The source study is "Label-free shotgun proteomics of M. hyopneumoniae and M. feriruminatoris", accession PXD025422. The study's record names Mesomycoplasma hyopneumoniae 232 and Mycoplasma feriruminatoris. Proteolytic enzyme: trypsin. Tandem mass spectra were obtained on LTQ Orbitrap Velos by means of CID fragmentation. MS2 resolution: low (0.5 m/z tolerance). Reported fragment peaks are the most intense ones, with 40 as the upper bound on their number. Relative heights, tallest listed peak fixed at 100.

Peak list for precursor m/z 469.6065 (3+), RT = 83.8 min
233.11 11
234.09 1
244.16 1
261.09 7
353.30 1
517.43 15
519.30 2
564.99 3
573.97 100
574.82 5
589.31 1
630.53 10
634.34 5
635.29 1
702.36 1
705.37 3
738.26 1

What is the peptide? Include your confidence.
FLITNLADFKPK
Probability: 0.99
Lower-ranked matches: none

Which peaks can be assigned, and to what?
573.97 (y10(2+)) | 517.43 (y9(2+)) | 233.11 (a2) | 630.53 (y11(2+)) | 261.09 (b2) | 634.34 (y5) | 564.99 (y10-H2O(2+)) | 705.37 (y6) | 519.30 (y4) | 702.36 (b6) | 635.29 (y5 13C) | 589.31 (b5) | 244.16 (y2)

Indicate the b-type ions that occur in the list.
b2, b5 and b6.

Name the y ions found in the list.
y2, y4, y5, y6, y9, y10 and y11.

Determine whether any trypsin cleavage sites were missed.
No, none.